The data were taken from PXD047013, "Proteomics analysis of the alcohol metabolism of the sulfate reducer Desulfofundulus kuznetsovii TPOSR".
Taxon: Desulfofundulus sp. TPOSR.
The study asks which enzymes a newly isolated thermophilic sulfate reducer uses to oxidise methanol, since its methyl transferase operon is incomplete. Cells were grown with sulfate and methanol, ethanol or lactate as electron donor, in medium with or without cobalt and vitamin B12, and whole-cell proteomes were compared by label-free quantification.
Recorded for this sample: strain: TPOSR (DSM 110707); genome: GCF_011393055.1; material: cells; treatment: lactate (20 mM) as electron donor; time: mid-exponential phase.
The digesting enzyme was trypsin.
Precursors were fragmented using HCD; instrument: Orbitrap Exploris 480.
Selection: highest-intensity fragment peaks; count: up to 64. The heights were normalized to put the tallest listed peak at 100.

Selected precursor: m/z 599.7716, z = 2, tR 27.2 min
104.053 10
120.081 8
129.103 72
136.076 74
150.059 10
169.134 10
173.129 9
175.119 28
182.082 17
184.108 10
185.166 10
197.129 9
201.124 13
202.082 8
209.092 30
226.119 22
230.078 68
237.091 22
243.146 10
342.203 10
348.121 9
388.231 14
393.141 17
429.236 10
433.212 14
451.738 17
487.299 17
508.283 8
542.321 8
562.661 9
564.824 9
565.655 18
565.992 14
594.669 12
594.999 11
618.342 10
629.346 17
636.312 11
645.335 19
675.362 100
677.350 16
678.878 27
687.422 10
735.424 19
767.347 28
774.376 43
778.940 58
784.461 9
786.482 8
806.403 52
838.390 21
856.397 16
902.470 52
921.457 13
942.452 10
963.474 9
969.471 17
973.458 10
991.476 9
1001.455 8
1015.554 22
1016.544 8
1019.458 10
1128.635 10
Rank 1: DNYMGMVAAAR [near certain, 99%]
Modifications: none
Formula: C49H79N15O16S2
Precursor error: +1.3 ppm
Explained intensity: 32%
Backbone bonds with an ion: 7 of 10
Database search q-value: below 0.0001
Peak assignments: 175.119 = y1 | 388.231 = y4 | 487.299 = y5 | 618.342 = y6 | 675.362 = y7 | 806.403 = y8 | 969.471 = y9 | 230.078 = b2 | 393.141 = b3 | 202.082 = a2 | 104.053 = Imm-M | 136.076 = Imm-Y